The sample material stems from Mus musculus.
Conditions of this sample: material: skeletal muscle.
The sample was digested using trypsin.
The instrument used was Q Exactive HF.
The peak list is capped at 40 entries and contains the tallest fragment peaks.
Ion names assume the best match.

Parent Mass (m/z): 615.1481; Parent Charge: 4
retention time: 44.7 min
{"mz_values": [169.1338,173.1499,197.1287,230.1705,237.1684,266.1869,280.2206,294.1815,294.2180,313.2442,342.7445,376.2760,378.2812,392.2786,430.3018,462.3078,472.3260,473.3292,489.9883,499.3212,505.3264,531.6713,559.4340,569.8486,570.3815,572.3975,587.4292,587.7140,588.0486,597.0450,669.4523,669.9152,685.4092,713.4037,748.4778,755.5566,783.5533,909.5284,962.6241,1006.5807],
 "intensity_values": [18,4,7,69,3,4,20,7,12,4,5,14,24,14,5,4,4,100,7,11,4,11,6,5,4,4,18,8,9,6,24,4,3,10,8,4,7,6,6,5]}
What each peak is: 169.1338 (internal PV-CO); 197.1287 (internal PV); 230.1705 (tag ion); 237.1684 (y2^2+); 294.1815 (internal PVP); 294.2180 (b1^2+); 342.7445 (b2^2+); 376.2760 (y1); 392.2786 (b3^2+); 473.3292 (y2); 499.3212 (b7^3+); 505.3264 (b5^2+); 531.6713 (b8^3+); 559.4340 (a1); 569.8486 (b6^2+); 572.3975 (y3); 587.4292 (b1); 597.0450 (b10^3+); 669.4523 (y4); 713.4037 (internal PEEK[TMT6plex]); 748.4778 (b7^2+); 755.5566 (a3); 783.5533 (b3); 909.5284 (internal PVPEEK[TMT6plex]); 962.6241 (y7)
Sequence: [TMT6plex]-K[TMT6plex]PVPEEK[TMT6plex]PPVPVPK[TMT6plex] (0.99)
Calculated mass: 2456.5542 Da | Error: +3.7 ppm | Intensity explained: 78% | Bond coverage: 11 of 13 | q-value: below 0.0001 | Protein: Titin (Ttn, A2ASS6) | Organism: Mus musculus | Stretches of unproven order: P4-E5, P9-V10